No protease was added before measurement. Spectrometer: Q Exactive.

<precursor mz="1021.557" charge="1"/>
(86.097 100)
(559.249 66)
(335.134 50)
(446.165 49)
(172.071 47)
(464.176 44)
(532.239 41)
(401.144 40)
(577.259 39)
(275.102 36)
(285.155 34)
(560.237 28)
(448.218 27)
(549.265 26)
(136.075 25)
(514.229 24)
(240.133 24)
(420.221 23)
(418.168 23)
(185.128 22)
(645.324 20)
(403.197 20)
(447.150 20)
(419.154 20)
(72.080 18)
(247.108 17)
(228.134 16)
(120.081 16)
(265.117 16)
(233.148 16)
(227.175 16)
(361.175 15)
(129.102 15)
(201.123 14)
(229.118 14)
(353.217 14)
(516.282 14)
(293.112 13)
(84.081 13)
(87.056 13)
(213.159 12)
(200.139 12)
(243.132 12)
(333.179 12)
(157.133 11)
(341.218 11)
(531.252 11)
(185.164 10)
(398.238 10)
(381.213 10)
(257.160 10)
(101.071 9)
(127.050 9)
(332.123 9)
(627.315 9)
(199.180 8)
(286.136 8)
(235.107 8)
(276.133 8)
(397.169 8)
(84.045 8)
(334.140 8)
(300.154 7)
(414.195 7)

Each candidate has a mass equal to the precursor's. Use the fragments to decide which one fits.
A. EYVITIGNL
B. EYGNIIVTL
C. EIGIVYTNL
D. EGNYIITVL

EYGNIIVTL, candidate B. In terms of matched b and y ions, the counts are 1 for A, 4 for B, 2 for C and 2 for D.

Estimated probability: 0.95
Marked peaks:
- immonium L/I, 86.097
- b5-H2O, 559.249
- internal-YGN, 335.134
- b4-H2O, 446.165
- b4, 464.176
- b5, 577.259
- internal-GNI, 285.155
- b5-NH3, 560.237
- internal-YGNI, 448.218
- a5, 549.265
- immonium Y, 136.075
- b4-NH3, 447.150
- immonium V, 72.080
- a2, 265.117
- y2, 233.148
- b2, 293.112
- immonium N, 87.056
- internal-NII, 341.218
- internal-GNII, 398.238
- immonium E-H2O, 84.045